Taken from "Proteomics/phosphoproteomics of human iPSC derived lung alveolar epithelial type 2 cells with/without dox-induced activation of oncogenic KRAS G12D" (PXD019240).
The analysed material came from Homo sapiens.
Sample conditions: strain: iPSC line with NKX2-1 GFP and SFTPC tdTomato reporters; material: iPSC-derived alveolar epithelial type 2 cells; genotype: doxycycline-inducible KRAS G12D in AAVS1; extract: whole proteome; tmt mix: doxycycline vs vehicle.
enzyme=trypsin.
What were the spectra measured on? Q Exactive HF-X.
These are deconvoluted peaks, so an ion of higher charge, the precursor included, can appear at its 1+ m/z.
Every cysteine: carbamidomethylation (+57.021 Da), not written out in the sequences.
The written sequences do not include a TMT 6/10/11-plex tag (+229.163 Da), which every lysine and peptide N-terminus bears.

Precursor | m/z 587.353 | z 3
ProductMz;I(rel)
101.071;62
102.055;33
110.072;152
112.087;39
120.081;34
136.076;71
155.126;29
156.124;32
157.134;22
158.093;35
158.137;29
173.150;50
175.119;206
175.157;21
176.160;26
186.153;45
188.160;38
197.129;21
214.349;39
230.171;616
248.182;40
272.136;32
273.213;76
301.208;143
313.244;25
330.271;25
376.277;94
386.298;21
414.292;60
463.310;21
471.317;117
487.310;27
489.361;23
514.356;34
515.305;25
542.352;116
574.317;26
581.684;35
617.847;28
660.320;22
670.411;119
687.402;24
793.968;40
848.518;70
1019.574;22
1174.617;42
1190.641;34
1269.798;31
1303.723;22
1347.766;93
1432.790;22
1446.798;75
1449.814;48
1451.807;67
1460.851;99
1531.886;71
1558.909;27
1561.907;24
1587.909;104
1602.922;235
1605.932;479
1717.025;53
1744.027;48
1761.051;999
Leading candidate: ALGAQIEKTTNR
Chance of being right: 0.99
PTMs: only the fixed ones | Molecular formula: C70[13C]8H136N20[15N]2O23 | Calculated monoisotopic mass: 1759.0358 Da | Bonds covered: 8 of 11 | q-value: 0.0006 | From protein: Splicing regulator SDE2 (SDE2, Q6IQ49) | Protein positions: 87-98 | Observed mass: 1759.037 Da | Order taken from the database: I6-E7, T9-N11
What each peak is:
m/z 175.119: y1
m/z 848.518: y5
m/z 301.208: b1
m/z 414.292: b2
m/z 471.317: b3
m/z 542.352: b4
m/z 670.411: b5
m/z 1269.798: b8
m/z 158.093: y1-NH3
m/z 272.136: y2-NH3
m/z 273.213: a1
m/z 386.298: a2
m/z 514.356: a4
m/z 581.684: prec-NH3^3
m/z 101.071: Q immonium
m/z 102.055: E immonium
m/z 112.087: R-NH3 immonium
m/z 230.171: whole tag